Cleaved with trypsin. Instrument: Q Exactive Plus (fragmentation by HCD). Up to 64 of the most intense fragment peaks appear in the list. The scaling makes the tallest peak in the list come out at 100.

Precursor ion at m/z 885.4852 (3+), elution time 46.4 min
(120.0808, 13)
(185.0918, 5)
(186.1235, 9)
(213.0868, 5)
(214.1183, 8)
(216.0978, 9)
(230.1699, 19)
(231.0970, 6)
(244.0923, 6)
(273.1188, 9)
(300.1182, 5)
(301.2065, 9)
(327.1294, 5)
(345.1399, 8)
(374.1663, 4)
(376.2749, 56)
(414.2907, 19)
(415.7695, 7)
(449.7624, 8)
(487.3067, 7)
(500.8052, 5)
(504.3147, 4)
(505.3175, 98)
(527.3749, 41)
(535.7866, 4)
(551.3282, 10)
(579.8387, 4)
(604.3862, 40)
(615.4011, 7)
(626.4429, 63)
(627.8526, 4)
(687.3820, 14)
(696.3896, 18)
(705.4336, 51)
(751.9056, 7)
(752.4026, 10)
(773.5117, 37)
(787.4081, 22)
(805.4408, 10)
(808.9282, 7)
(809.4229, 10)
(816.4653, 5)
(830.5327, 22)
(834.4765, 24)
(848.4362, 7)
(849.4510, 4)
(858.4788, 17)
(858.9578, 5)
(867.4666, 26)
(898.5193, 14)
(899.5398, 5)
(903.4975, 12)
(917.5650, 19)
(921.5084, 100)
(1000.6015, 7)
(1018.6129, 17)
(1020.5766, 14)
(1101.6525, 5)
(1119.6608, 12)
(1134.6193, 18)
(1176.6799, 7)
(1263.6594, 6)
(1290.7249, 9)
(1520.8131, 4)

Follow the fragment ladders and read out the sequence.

Precursor neutral mass is 2653.434 Da (m/z 885.4852, charge state 3+).

y ions, from the C-terminus, starting at water plus a proton (19.018):
y1 376.2749: +357.2571 = K(+229.16)
y2 505.3175: +129.0426 = E
y3 604.3862: +99.0687 = V
y4 705.4336: +101.0474 = T
y5 834.4765: +129.0429 = E
y6 921.5084: +87.0319 = S
y7 1020.5766: +99.0682 = V
y8 1134.6193: +114.0427 = N
y9 1263.6594: +129.0401 = E
Subtracting the last y ion from MH+: 1390.78 = a gap, not read here

b series, read from the N-terminus, starting from a proton (1.007):
b1 301.2065: +300.1992 = A with the terminal +229.16
b2 414.2907: +113.0842 = L/I
b3 527.3749: +113.0842 = L/I
b4 626.4429: +99.0680 = V
b5 773.5117: +147.0688 = F
b6 830.5327: +57.0210 = G
b7 917.5650: +87.0323 = S
b8 1018.6129: +101.0479 = T
b9 1119.6608: +101.0479 = T
b10 1176.6799: +57.0191 = G
b11 1290.7249: +114.0450 = N
b13 1520.8131: +230.0882 = a gap (could be E + T, in either order)

Given the precursor mass, the b ion at 1290.7249 and the y ion at 1263.6594 break bonds that are 101.06 apart: T

So the match is [TMT6plex]-ALIVFGSTTGNTENVSETVEK[TMT6plex], and its mass works out to 2653.422 Da. These steps cannot tell L from I.

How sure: 99%
Assigned peaks:
y6	921.5084
y2	505.3175
b4	626.4429
y1	376.2749
y4	705.4336
b3	527.3749
y3	604.3862
b5	773.5117
y5	834.4765
b6	830.5327
intact tag	230.1699
b7	917.5650
b2	414.2907
y8	1134.6193
b8	1018.6129
y7	1020.5766
imm F	120.0808
b9	1119.6608
y6-H2O	903.4975
b1	301.2065
int. NV-CO	186.1235
int. NT	216.0978
b11	1290.7249
int. TGN	273.1188
int. NV	214.1183
int. NTE	345.1399
b8-H2O	1000.6015
b10	1176.6799
y2-H2O	487.3067
int. TE	231.0970
y9	1263.6594
int. EN	244.0923
b9-H2O	1101.6525
y5-H2O	816.4653
int. TE-H2O	213.0868
int. NTE-H2O	327.1294
int. TTGN	374.1663
b13	1520.8131